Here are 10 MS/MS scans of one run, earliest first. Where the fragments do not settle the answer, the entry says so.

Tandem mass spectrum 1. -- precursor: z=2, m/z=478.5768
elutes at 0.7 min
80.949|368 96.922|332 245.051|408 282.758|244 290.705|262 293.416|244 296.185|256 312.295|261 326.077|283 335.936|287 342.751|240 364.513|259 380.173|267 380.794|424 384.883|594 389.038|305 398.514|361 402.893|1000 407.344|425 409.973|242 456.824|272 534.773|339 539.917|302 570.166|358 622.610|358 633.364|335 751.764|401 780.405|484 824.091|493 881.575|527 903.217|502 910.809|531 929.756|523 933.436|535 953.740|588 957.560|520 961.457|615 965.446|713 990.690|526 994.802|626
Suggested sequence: no reliable match

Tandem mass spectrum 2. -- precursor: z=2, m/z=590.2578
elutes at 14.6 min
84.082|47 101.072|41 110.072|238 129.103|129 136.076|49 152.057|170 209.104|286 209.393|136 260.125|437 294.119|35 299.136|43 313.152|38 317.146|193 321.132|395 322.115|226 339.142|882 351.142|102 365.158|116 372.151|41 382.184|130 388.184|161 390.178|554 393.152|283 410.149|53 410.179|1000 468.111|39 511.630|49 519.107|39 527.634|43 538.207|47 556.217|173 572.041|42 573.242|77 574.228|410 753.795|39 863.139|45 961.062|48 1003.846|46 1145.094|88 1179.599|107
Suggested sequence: no reliable match

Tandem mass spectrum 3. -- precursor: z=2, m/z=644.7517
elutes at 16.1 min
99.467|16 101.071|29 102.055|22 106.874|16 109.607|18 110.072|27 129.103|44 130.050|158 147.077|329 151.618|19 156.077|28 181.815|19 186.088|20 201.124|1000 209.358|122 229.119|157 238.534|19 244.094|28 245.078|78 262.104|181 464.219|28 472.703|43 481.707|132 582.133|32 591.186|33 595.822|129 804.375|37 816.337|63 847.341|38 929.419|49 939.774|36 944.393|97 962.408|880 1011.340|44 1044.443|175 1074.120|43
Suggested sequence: not identified

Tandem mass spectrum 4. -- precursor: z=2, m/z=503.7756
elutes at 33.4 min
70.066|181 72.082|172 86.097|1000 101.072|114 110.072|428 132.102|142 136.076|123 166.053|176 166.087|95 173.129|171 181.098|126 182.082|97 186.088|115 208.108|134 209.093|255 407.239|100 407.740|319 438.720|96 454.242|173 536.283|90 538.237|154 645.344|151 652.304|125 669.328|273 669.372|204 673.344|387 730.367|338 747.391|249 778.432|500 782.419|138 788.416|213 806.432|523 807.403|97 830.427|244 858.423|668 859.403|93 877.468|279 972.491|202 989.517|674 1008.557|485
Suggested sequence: APQQKHGQL
Confidence: 0.25
Peak annotations: 132.102: y1, 454.242: y4, 747.391: b7, 536.283: b5-17, 673.344: b6-17, 730.367: b7-17, 858.423: b8-17, 70.066: imm(P), 86.097: imm(L/I), 101.072: imm(Q), 110.072: imm(H)

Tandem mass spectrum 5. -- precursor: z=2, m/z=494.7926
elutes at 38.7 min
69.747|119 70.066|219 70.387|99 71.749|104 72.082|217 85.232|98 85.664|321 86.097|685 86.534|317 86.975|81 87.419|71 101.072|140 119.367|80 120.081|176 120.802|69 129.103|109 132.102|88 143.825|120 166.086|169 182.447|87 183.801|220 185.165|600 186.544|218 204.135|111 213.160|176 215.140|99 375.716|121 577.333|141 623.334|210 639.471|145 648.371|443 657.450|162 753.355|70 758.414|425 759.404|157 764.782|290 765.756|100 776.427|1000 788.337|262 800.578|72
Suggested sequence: IVQATRTSL
Confidence: 0.90
Modifications: none; Intensity explained: 49%
Peak annotations: 132.102: y1, 577.333: y5, 648.371: y6, 776.427: y7, 213.160: b2, 758.414: y7-18, 759.404: y7-17, 185.165: a2, 72.082: imm(V), 86.097: imm(L/I), 101.072: imm(Q)

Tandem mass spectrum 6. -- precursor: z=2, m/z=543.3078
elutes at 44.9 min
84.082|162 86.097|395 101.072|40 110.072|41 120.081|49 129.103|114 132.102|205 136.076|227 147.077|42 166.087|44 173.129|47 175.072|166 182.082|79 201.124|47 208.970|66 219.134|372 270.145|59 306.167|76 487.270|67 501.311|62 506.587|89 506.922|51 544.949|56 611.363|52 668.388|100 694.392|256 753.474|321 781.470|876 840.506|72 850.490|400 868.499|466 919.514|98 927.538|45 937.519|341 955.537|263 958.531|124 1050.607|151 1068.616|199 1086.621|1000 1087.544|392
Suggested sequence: no peptide assigned
Part of the spectrum fits: KPRSAAGLSSL, 2+, precursor 543.82. Ions: 132.102: y1, 219.134: y2, 306.167: y3, 611.363: b6, 668.388: b7, 781.470: b8, 868.499: b9, 955.537: b10, 958.531: y10

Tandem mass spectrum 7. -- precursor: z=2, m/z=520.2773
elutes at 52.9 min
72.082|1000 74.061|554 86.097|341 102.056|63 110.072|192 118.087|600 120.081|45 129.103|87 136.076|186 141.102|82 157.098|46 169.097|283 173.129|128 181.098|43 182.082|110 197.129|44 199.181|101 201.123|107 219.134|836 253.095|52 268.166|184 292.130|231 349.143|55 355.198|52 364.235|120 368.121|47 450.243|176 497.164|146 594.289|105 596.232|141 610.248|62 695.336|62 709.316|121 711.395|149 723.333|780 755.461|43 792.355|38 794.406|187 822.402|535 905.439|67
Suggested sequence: unassigned

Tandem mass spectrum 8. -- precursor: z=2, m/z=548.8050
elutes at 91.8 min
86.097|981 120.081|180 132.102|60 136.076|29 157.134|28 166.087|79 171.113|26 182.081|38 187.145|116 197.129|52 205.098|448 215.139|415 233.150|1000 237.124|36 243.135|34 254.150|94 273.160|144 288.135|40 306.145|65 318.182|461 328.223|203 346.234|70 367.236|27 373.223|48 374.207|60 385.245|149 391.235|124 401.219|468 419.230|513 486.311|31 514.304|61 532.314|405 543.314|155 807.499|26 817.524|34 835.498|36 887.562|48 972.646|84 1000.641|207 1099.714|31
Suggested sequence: no confident match

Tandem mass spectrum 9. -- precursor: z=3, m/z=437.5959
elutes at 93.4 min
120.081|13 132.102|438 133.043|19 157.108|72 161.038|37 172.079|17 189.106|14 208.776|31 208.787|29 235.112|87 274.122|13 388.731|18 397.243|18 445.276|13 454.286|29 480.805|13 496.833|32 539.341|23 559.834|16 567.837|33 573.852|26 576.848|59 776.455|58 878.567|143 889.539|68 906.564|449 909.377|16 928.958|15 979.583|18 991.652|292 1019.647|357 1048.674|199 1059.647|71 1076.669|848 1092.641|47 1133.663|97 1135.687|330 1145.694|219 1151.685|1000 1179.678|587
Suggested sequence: RPAALRGALLGCL
Confidence: 0.90
Modifications: none; Intensity explained: 80%
Peak annotations: 132.102: y1, 235.112: y2, 397.243: b8^2, 906.564: b9, 1019.647: b10, 1076.669: b11, 1179.678: b12, 274.122: y3-18, 776.455: b8-17, 388.731: b8-17^2, 889.539: b9-17, 445.276: b9-17^2, 1059.647: b11-17, 878.567: a9, 991.652: a10, 1048.674: a11, 1151.685: a12, 133.043: int GC-28, 161.038: int GC

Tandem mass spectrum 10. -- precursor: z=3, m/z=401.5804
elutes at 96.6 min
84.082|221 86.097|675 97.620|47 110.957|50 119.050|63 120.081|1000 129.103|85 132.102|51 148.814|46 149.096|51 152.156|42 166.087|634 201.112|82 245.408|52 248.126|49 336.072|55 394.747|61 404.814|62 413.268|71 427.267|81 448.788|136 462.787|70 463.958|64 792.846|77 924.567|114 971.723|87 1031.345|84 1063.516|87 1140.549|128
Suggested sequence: KQIDRVLALF
Confidence: 0.75
Peak annotations: 166.087: y1, 427.267: b7^2, 924.567: b8, 462.787: b8^2, 84.082: imm(K-17), 86.097: imm(L/I), 120.081: imm(F)

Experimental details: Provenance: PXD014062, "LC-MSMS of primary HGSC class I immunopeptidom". The sample analysed here came from Homo sapiens. Survey of the MHC class I immunopeptidome of primary high-grade serous ovarian cancer tumors to find tumor-specific antigens, including those from non-exonic and aberrantly expressed sequences. Each tumor was analysed separately, with some tumors injected twice; there are no treatment or control groups. Which protease was used? None; the peptides were measured undigested. Mass spectrometer: Q Exactive HF.